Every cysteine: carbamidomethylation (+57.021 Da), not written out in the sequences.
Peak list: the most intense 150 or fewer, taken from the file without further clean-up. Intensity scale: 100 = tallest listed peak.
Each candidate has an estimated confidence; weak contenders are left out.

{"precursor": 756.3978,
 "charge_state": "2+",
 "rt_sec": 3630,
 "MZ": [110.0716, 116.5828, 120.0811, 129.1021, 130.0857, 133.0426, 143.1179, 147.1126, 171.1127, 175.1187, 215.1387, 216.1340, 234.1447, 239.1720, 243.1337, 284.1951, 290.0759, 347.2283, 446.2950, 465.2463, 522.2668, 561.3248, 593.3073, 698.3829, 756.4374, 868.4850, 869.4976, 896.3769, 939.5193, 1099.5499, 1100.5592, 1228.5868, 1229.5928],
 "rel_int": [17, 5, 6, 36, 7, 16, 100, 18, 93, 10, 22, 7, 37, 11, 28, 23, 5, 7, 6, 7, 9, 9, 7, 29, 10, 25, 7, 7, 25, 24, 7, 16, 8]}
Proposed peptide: AVLECAGIHDVLSK
Est. probability: 0.99
Competing matches: nothing close
PTMs: only the fixed ones | Elemental formula: C65H110N18O21S | Theoretical neutral mass: 1510.7814 Da | Error: -0.2 ppm | Matched intensity: 88% | Bonds covered: 11 of 13 | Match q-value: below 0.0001 | Precursor neutral mass: 1510.781 Da | Stretches of unproven order: A1-V2, G7-I8
Ion assignments:
  147.1126 y1
  234.1447 y2
  347.2283 y3
  446.2950 y4
  561.3248 y5
  698.3829 y6
  868.4850 y8
  939.5193 y9
  1099.5499 y10
  1228.5868 y11
  171.1127 b2
  284.1951 b3
  129.1021 y1-H2O
  130.0857 y1-NH3
  216.1340 y2-H2O
  143.1179 a2
  215.1387 int(LE-CO)
  243.1337 int(LE)
  465.2463 int(IHDV)
  110.0716 H immonium
  133.0426 C(cam) immonium
  1100.5592 y10 M+1
  1229.5928 y11 M+1

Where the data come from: The biological source of the sample is Microbacterium sp. LEw-1055. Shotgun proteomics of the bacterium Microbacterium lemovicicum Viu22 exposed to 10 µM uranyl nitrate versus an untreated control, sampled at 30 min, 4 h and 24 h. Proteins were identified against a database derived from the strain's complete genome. Sample details: strain: Viu22. Proteolysis was carried out with trypsin. Acquisition instrument: Q Exactive HF.